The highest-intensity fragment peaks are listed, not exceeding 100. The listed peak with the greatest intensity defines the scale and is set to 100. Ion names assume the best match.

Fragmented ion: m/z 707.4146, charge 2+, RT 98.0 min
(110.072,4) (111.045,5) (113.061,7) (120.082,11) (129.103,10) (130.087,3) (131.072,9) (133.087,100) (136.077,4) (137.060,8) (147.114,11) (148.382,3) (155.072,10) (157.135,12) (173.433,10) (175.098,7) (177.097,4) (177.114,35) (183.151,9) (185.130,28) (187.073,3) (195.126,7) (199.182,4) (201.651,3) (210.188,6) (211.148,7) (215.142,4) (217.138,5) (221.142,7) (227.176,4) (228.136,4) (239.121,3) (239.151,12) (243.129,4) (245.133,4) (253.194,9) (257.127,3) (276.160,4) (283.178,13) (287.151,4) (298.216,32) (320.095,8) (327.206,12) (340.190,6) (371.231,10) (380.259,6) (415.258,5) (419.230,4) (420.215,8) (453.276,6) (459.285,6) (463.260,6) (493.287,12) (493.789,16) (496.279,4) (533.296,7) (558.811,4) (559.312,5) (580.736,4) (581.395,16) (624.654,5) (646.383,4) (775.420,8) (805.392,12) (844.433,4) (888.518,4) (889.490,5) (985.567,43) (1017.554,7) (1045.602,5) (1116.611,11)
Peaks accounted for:
* 147.114 = y1
* 276.160 = y2
* 420.215 = y4
* 533.296 = y5
* 646.383 = y6
* 888.518 = y8
* 985.567 = y9
* 493.287 = y9²⁺
* 1116.611 = y10
* 558.811 = y10²⁺
* 185.130 = b2
* 298.216 = b3
* 129.103 = y1-H2O
* 130.087 = y1-NH3
* 157.135 = a2
* 340.190 = int PLE
* 371.231 = int IISG
* 453.276 = int PLEI
* 559.312 = y10²⁺ iso1
Top candidate: LAIMPLEIISGEK, secure, 99%
Mods: none; Theoretical neutral mass: 1412.7949 Da; Explained intensity: 32%; Bond coverage: 9 of 12; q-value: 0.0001; Stretches of unproven order: L1-A2, L6-E7, S10-G11

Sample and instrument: The peptides come from proteins digested with trypsin. Spectra from Orbitrap Fusion, fragmentation method HCD.